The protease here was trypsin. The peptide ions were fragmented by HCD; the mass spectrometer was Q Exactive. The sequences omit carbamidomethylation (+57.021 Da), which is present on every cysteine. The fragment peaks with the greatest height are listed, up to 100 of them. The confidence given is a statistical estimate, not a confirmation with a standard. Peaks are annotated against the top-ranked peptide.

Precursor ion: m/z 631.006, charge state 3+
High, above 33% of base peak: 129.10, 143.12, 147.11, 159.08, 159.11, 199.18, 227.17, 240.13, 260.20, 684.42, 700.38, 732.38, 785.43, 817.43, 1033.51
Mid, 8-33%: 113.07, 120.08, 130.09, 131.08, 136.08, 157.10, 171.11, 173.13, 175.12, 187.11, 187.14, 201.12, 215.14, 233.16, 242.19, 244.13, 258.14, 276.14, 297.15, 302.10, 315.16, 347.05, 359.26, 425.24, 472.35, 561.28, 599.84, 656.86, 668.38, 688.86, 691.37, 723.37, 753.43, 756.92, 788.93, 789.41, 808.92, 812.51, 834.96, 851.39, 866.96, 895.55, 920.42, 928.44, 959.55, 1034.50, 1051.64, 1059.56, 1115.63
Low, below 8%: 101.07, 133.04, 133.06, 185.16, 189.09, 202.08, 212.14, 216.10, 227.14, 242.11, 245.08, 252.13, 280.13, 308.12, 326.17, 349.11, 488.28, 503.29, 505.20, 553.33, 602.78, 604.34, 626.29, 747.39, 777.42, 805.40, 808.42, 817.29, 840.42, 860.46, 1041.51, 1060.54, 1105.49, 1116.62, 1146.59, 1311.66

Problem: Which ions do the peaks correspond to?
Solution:
147.11  y1 +K
260.20  y2 +I
359.26  y3 +V
472.35  y4 +L
684.42  y6 +PD
812.51  y7 +K
959.55  y8 +M[Oxidation]
1115.63  y10 +GV
688.86  y12++ +NM[Oxidation]
732.38  y13++ +S
788.93  y14++ +I
817.43  y15++ +G
866.96  y16++ +V
159.08  b2 +AS
258.14  b3 +V
315.16  b4 +G
129.10  y1-H2O
130.09  y1-NH3
242.19  y2-H2O
1051.64  y10-CH4SO
656.86  y12-CH4SO++
700.38  y13-CH4SO++
723.37  y13-H2O++
756.92  y14-CH4SO++
785.43  y15-CH4SO++
808.42  y15-H2O++
808.92  y15-NH3++
834.96  y16-CH4SO++
240.13  b3-H2O
297.15  b4-H2O
131.08  a2
143.12  int. GI-CO
157.10  int. VG
159.11  int. SV-CO
171.11  int. GI
173.13  int. IS-CO
187.11  int. SV
201.12  int. IS
202.08  int. SN
244.13  int. SVG
276.14  int. M[Oxidation]K
326.17  int. PDL
349.11  int. SNM[Oxidation]
425.24  int. PDLV

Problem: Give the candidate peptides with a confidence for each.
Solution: ASVGISNM[Oxidation]GVM[Oxidation]KPDLVIK (almost certain, 99%)
Likely co-fragmented peptide: ILLDTTDNLNK, 2+, precursor 630.35. Ions: b2 227.17, y4 488.28, y7 805.40, y8 920.42, y9 1033.51, y10 1146.59